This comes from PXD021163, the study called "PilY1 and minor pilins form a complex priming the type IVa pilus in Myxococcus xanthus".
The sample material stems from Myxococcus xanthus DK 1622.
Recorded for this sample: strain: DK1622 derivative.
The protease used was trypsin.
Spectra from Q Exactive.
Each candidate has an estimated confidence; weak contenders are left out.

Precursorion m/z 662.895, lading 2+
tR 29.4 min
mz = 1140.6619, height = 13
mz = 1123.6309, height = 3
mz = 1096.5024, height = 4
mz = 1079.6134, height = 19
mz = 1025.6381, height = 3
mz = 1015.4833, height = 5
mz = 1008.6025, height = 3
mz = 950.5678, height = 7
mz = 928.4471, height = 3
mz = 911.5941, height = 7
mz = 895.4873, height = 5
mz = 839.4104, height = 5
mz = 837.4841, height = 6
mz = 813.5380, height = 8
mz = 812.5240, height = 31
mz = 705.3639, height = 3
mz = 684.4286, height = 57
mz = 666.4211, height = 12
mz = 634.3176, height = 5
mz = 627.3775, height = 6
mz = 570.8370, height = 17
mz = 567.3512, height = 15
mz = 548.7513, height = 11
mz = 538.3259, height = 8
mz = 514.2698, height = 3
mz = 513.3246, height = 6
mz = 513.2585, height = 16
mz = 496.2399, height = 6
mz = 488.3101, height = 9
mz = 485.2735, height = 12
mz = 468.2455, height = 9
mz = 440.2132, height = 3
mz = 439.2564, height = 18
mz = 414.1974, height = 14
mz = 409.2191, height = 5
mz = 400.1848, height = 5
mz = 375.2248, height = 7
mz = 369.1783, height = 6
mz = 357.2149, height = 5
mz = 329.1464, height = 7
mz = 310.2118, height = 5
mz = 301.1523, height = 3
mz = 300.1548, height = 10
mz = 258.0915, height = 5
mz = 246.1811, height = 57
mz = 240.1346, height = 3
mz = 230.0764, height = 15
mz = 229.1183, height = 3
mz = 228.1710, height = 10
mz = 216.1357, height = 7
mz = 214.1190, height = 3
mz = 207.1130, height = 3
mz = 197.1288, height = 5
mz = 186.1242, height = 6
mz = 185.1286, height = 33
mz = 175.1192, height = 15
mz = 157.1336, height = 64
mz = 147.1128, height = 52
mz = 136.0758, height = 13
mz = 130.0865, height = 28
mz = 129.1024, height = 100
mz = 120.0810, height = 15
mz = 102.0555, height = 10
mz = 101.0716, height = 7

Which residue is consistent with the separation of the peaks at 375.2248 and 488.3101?
The separation is 113.0853, consistent with leucine or isoleucine (L/I) at residue mass 113.0841.

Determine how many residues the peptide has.
A total of 12 residues.

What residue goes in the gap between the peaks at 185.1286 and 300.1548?
They sit 115.0262 apart, and that matches aspartate (D) (residue mass 115.0269).

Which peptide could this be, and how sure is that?
ALDNVKPVLEVK 99%

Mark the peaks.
{"imm E": 102.0555, "y1-H2O": 129.1024, "y1-NH3": 130.0865, "y1": 147.1128, "a2": 157.1336, "b2": 185.1286, "int(NV-CO)": 186.1242, "int(PV)": 197.1288, "int(NV)": 214.1190, "y2-H2O": 228.1710, "int(LD)": 229.1183, "int(DN)": 230.0764, "y2": 246.1811, "b3": 300.1548, "int(PVL)": 310.2118, "int(DNV)": 329.1464, "y3-H2O": 357.2149, "y3": 375.2248, "b4": 414.1974, "int(PVLE)": 439.2564, "y4": 488.3101, "b5-NH3": 496.2399, "y9(2+)": 513.3246, "int(PVLEV)": 538.3259, "y10(2+)": 570.8370, "y11(2+)": 627.3775, "y6-H2O": 666.4211, "y6": 684.4286, "y7": 812.5240, "b8": 837.4841, "y8": 911.5941, "b9": 950.5678, "y9-NH3": 1008.6025, "y9": 1025.6381, "b10": 1079.6134, "y10-NH3": 1123.6309, "y10": 1140.6619}

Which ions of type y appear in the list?
y1, y2, y3, y4, y6, y7, y8, y9, y10 and y11.

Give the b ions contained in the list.
b2, b3, b4, b8, b9 and b10.